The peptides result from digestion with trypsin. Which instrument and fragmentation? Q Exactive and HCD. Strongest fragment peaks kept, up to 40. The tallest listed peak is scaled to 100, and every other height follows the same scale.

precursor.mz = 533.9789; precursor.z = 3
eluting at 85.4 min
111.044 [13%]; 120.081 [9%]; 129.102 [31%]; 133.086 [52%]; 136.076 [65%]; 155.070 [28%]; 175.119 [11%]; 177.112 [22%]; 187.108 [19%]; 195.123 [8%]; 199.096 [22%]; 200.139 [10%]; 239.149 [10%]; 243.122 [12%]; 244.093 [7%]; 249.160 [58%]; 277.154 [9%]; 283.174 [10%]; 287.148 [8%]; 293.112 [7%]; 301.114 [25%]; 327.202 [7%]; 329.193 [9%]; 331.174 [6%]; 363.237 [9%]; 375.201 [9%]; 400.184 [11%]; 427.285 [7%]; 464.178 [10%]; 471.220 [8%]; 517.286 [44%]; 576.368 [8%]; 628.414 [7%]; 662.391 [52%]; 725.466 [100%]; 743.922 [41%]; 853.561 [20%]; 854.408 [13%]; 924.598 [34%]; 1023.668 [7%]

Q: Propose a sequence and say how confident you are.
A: IYGDQVAKPGAIIVR, high

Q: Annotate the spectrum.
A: 175.119 = y1; 628.414 = y6; 725.466 = y7; 363.237 = y7²⁺; 853.561 = y8; 427.285 = y8²⁺; 924.598 = y9; 1023.668 = y10; 576.368 = y11²⁺; 662.391 = y13²⁺; 743.922 = y14²⁺; 277.154 = b2; 249.160 = a2; 200.139 = int AK; 244.093 = int DQ; 283.174 = int KPG; 301.114 = int GDQ; 400.184 = int GDQV; 464.178 = int YGDQ; 136.076 = imm Y